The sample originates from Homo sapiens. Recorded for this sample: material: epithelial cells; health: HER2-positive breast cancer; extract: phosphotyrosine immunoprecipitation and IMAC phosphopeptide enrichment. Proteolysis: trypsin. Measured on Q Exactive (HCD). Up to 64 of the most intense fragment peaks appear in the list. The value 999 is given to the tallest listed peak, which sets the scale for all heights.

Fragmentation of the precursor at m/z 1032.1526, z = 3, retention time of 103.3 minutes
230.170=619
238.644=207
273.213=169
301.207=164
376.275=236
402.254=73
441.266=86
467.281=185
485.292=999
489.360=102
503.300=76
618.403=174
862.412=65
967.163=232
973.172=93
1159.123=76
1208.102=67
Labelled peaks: none
Match: unassigned
Neutral mass: 3093.436 Da